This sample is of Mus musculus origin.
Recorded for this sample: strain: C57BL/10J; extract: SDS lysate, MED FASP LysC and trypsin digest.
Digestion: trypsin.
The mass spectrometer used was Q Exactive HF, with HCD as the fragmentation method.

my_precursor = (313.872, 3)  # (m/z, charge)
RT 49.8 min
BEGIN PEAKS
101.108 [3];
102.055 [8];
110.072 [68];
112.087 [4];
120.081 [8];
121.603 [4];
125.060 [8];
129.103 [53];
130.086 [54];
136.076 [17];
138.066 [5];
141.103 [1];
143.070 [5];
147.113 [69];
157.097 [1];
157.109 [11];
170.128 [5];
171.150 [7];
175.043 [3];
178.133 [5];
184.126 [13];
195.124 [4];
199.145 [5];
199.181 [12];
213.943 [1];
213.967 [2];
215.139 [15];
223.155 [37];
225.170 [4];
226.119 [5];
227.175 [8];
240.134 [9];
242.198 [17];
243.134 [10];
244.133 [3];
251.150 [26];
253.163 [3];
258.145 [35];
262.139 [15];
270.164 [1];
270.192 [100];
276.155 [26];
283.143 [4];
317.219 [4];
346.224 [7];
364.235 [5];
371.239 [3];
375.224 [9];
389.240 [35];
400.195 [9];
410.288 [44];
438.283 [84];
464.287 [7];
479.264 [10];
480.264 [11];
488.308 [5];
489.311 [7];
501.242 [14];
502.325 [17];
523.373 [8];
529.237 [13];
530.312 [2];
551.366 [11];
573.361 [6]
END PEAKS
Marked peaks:
y_1 147.113
y_2 276.155
y_3 389.240
y_3++ 195.124
y_4 502.325
y_5 573.361
b_2 270.192
b_3++ 184.126
b_4 438.283
b_5 551.366
y_1-H2O 129.103
y_1-NH3 130.086
y_2-H2O 258.145
b_2-NH3 253.163
a_2 242.198
a_4 410.288
a_5 523.373
internal LL-CO 199.181
internal LE-CO 215.139
internal LL 227.175
internal LE 243.134
imm(K) 101.108
imm(E) 102.055
imm(R-NH3) 112.087
Top candidate: RLPALLEK [0.99]
Mods: none; Neutral mass: 938.594 Da; Order not fixed by the main ion series: R1-L2